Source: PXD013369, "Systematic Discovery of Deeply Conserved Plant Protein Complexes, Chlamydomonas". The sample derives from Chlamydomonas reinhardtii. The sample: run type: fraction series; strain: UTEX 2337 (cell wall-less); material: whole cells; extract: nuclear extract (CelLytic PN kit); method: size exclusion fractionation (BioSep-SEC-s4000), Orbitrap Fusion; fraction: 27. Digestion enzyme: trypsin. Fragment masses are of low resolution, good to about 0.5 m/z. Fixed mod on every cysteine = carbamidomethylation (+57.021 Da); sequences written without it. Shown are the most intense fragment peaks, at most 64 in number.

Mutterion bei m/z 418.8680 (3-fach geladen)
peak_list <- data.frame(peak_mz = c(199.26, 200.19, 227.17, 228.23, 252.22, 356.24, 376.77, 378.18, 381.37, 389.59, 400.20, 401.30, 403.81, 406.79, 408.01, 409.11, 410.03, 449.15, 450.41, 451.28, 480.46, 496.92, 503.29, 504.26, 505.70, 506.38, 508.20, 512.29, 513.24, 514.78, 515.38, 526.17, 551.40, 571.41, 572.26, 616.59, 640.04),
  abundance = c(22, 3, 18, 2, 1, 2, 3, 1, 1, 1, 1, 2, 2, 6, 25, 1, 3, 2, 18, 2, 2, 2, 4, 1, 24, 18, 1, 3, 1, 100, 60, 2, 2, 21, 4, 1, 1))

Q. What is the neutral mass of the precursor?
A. Taking the proton mass 1.00728 off the m/z and then multiplying by 3 gives 1253.582 Da.

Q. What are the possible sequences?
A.
- LLESGHDPCAR (confidence 99%)

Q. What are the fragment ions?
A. a2 = 199.26, b2 = 227.17, b3 = 356.24, b7++ = 376.77, y7++ = 406.79, y8++ = 450.41, y4 = 503.29, y4 isotope = 504.26, b9++ or y9-H2O++ = 505.70, y9++ = 514.78, y10++ = 571.41

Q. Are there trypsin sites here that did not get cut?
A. None.